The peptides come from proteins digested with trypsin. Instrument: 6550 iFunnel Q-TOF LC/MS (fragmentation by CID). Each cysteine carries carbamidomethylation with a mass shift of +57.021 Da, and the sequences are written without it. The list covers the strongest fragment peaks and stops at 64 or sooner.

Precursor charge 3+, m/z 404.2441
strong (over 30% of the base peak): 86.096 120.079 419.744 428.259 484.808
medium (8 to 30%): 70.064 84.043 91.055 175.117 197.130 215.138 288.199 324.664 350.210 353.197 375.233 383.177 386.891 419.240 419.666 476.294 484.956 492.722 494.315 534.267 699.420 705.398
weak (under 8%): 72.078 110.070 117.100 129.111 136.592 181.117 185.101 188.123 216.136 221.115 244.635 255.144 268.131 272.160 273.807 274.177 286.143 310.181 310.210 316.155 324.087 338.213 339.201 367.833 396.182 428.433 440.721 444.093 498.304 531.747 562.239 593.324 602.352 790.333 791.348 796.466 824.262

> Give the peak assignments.
70.06 is imm(P), 84.04 is imm(E-18), 86.10 is imm(L/I), 175.12 is y1, 188.12 is y3^2+, 215.14 is a2, 288.20 is y2, 338.21 is b3-18, 350.21 is y6^2+, 375.23 is y3, 419.74 is y7-17^2+, 428.26 is y7^2+, 476.29 is y8-17^2+, 484.81 is y8^2+, 494.32 is b4-18, 602.35 is y5, 699.42 is y6, 705.40 is b6-18

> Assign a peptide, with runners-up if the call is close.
{"EIIRPNLSIR": "fairly confident, 90%"}

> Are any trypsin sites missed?
None were missed.